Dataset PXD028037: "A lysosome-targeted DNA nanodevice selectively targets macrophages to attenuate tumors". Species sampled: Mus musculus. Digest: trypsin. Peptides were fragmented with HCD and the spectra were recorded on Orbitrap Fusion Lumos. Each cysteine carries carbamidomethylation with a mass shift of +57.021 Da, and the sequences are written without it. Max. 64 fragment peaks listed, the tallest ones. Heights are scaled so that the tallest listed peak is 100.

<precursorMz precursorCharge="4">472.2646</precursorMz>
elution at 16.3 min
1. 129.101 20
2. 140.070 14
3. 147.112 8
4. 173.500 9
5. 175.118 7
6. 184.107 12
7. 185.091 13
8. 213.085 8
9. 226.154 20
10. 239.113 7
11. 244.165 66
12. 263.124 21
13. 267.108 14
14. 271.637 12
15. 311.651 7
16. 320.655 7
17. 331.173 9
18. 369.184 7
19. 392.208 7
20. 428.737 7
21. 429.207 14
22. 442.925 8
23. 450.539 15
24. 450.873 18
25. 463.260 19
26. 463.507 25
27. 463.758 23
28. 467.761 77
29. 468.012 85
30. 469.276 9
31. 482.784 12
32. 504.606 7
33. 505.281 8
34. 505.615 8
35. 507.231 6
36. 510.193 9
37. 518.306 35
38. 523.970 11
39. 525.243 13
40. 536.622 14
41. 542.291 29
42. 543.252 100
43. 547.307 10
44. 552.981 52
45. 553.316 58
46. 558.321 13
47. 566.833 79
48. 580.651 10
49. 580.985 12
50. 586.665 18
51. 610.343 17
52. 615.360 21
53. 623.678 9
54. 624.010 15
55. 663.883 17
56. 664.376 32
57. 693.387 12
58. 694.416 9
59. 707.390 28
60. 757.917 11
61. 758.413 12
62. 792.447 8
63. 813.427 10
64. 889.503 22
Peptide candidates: {"QTSSRPPPAGGRPKPQPK": 0.99}
PTMs: none; Chemical formula: C81H136N28O24; Theoretical neutral mass: 1885.0282 Da; Precursor mass error: +0.6 ppm; Intensity explained: 64%; Bond coverage: 13 of 17; Protein: Unconventional myosin-Ie (Myo1e, E9Q634); Species: Mus musculus; Observed mass: 1885.029 Da
Peak assignments: 147.112 y1; 244.165 y2; 469.276 y4; 694.416 y6; 482.784 y9(2+); 518.306 y10(2+); 566.833 y11(2+); 615.360 y12(2+); 663.883 y13(2+); 442.925 y13(3+); 523.970 y15(3+); 552.981 y16(3+); 586.665 y17(3+); 757.917 b15(2+); 505.615 b15(3+); 580.651 b17(3+); 129.101 y1-H2O; 226.154 y2-H2O; 558.321 y11-NH3(2+); 213.085 b2-NH3; 543.252 b5-NH3; 271.637 b5-H2O(2+); 320.655 b6-NH3(2+); 369.184 b7-NH3(2+); 813.427 b16-NH3(2+); 467.761 prec-H2O(4+); 468.012 prec-NH3(4+); 331.173 SSR internal; 553.316 y16(3+) isotope; 580.985 b17(3+) isotope; 758.413 b15(2+) isotope